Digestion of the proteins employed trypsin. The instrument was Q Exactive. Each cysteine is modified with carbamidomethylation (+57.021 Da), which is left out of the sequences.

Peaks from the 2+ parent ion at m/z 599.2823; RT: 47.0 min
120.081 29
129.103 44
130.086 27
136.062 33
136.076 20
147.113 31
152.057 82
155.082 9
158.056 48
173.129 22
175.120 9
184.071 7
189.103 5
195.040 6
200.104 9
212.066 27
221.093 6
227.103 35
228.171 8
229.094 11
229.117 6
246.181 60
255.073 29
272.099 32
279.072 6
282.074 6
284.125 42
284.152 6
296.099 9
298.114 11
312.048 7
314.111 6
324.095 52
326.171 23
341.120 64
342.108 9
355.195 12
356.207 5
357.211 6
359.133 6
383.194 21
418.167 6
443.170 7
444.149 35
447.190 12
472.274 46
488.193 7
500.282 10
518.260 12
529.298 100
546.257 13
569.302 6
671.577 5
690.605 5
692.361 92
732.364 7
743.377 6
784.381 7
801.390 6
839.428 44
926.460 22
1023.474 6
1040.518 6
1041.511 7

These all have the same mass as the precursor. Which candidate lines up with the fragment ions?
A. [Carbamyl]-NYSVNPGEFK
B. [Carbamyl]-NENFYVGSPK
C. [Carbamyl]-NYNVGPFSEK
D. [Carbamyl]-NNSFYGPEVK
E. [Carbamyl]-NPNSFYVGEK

D
In terms of matched b and y ions, the counts are 3 for A, 3 for B, 3 for C, 11 for D and 3 for E.

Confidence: very likely
Matched peaks:
529.298,y5
692.361,y6
341.120,b3-H2O
246.181,y2
158.056,b1
472.274,y4
129.103,y1-H2O
839.428,y7
284.125,GPE internal
227.103,PE internal
272.099,b2
147.113,y1
255.073,b2-NH3
120.081,imm(F)
130.086,y1-NH3
326.171,PEV internal
926.460,y8
383.194,GPEV internal
136.076,imm(Y)
447.190,YGPE internal
342.108,b3-NH3
155.082,GP internal
228.171,y2-H2O
488.193,b4-H2O
229.117,EV internal
357.211,y3-H2O
359.133,b3
1040.518,y9
1023.474,y9-NH3
221.093,YG internal